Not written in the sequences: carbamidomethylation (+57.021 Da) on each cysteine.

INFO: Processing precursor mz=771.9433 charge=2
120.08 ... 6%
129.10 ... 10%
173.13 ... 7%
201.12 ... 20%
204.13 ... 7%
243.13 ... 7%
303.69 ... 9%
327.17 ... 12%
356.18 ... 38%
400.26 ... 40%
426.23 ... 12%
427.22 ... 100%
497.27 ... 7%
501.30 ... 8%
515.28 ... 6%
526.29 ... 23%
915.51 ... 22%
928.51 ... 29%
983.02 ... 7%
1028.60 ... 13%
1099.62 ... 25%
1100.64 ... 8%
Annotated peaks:
204.13  y2
400.26  y4
501.30  y5
915.51  y9
1028.60  y10
1099.62  y11
515.28  b6
129.10  y1-18
327.17  b4-18
426.23  b5-18
497.27  b6-18
Top hit: SGVTVAISDVLTPVGK [0.90]
Elemental formula: C68H119N17O23
Theoretical neutral mass: 1541.8665 Da
Error: +3.6 ppm
Explained intensity: 39%
From protein: DNA-directed RNA polymerase subunit beta' (rpoC, A0A9R0U633)
Protein positions: 716-731
Protein's organism: Amycolatopsis mediterranei
Stretches of unproven order: S1-V5, S8-L11, P13-V14, G15-K16

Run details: The material is from Amycolatopsis mediterranei S699. The sample: material: cells. Protease for the digest: trypsin. What were the spectra measured on? Q Exactive.